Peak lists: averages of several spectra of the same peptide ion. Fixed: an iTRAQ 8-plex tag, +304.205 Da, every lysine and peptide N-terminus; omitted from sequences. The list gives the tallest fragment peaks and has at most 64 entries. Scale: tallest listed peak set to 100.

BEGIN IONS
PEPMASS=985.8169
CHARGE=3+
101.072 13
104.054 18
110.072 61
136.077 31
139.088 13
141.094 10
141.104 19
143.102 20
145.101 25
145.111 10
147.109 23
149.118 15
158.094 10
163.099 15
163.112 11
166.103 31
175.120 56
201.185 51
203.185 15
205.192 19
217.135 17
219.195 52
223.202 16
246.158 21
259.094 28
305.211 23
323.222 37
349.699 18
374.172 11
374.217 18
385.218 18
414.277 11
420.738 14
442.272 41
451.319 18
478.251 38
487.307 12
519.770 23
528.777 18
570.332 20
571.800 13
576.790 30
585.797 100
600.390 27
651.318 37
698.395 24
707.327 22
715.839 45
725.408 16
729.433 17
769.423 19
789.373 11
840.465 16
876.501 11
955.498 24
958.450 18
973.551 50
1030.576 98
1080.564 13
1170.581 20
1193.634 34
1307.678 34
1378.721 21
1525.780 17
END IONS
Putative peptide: HQQAADTNMEFANYGPFELLQAR
Estimated confidence: 0.99
Modified residues: only the fixed ones
Calculated mass: 2954.4288 Da
Order not fixed by the main ion series: none
Fragment annotation: y1 = 175.12; y2 = 246.16; y3 = 374.22; y4 = 487.31; y5 = 600.39; y6 = 729.43; y7 = 876.50; y8 = 973.55; y9 = 1030.58; y10 = 1193.63; y11 = 1307.68; y12 = 1378.72; y13 = 1525.78; b1 = 442.27; b2 = 570.33; b3 = 698.40; b3^2 = 349.70; b4 = 769.42; b4^2 = 385.22; b5 = 840.47; b5^2 = 420.74; b6 = 955.50; b6^2 = 478.25; b7^2 = 528.78; b8 = 1170.58; b8^2 = 585.80; b9^2 = 651.32; b10^2 = 715.84; b11^2 = 789.37; y1-NH3 = 158.09; b7-H2O^2 = 519.77; b8-H2O^2 = 576.79; b10-NH3^2 = 707.33; a1 = 414.28; int PFE = 374.17; Imm-Q = 101.07; Imm-M = 104.05; Imm-H = 110.07; Imm-Y = 136.08; tag ion = 305.21

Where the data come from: Species sampled: Escherichia coli. MS/MS fragmentation: HCD.